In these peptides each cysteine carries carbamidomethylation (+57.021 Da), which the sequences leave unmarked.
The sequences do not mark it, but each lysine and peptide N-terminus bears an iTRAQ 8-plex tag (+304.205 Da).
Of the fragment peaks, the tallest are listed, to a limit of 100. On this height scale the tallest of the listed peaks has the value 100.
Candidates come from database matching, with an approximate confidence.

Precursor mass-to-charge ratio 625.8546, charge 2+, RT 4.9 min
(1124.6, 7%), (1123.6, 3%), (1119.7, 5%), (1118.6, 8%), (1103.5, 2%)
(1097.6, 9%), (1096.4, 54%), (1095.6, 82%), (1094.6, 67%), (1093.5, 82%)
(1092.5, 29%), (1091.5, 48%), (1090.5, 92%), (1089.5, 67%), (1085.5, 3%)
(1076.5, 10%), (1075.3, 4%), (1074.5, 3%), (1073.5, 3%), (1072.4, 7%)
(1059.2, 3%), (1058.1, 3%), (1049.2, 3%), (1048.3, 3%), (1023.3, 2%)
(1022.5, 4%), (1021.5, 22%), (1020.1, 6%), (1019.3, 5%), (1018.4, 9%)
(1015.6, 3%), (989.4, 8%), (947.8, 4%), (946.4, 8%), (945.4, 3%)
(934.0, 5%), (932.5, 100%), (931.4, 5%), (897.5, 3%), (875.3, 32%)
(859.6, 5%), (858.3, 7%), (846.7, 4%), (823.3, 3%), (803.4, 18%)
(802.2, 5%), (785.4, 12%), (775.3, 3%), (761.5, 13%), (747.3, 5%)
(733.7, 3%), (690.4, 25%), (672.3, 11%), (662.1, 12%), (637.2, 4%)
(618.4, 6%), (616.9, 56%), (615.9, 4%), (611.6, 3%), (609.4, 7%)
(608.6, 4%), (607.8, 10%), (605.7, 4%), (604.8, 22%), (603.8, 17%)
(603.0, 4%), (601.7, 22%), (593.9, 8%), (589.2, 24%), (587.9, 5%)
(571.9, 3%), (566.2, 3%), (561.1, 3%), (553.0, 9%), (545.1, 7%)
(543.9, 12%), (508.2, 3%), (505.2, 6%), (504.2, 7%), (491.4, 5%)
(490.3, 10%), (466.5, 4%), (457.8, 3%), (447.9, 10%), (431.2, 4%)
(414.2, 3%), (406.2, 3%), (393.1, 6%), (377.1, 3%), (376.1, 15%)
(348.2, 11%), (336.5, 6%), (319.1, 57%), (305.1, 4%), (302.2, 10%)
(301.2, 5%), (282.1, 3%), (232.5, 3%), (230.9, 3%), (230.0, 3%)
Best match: ANVTIEGSR (secure, 99%)
Mods: only the fixed ones; Elemental formula: C45[13C]7H91N16[15N]O18; Intensity explained: 33%; Backbone bonds with an ion: 8 of 8; Protein: C-1-tetrahydrofolate synthase, cytoplasmic (ADE3, P07245); Location: 156-164; Observed mass: 1249.695 Da; Stretches of unproven order: none
Assignments: 932.5 b6, 319.1 y3, 616.9 precursor-H2O(2+), 875.3 y8, 690.4 b4, 589.2 b3, 803.4 b5, 376.1 b1, 761.5 y7, 662.1 y6, 785.4 b5-H2O, 672.3 b4-H2O, 348.2 a1, 1076.5 b8, 302.2 y3-NH3, 447.9 y4, 490.3 b2, 989.4 b7, 301.2 y3-H2O, 431.2 y4-NH3, 377.1 b1+i

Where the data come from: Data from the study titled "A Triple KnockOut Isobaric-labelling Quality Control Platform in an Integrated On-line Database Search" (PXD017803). Sample from Saccharomyces cerevisiae. Protein digestion was performed with trypsin. Peptide fragmentation: CID. The fragment scans are low resolution (about ±0.5 m/z).